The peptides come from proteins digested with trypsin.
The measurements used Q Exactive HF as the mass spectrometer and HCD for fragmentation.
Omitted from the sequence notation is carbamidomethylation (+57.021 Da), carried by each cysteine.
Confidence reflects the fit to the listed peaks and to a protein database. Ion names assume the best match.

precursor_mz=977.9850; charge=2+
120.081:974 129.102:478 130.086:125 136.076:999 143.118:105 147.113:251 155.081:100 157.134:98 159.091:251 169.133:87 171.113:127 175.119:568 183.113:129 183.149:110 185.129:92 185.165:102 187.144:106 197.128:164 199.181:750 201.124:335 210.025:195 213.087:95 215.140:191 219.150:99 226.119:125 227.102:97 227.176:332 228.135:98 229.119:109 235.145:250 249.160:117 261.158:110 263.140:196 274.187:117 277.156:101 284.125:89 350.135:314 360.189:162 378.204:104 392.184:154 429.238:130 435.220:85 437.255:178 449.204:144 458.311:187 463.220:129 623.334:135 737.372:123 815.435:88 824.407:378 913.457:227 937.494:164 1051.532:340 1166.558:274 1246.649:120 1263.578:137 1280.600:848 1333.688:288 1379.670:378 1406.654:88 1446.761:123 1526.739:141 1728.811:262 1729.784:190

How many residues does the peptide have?
Number of residues: 16.

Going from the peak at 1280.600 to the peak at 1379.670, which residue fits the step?
A residue mass of 99.068, that of valine (V), matches the observed gap of 99.070.

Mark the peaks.
mz,ion
175.119,y1 +R
274.187,y2 +V
437.255,y3 +Y
623.334,y4 +W
737.372,y5 +N
824.407,y6 +S
937.494,y7 +L
1051.532,y8 +N
1166.558,y9 +D
1280.600,y10 +N
1379.670,y11 +V
1526.739,y12 +F
1728.811,y14 +SD
227.176,b2 +LI
429.238,b4 +SD
1263.578,y10-NH3
199.181,a2
183.113,int. IS-H2O
201.124,int. IS
228.135,int. NL
235.145,int. YV-CO
263.140,int. YV
350.135,int. SDF
449.204,int. SDFV
463.220,int. ISDF
120.081,immonium F
136.076,immonium Y
159.091,immonium W

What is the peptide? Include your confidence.
LISDFVNDNLSNWYVR, probability 99%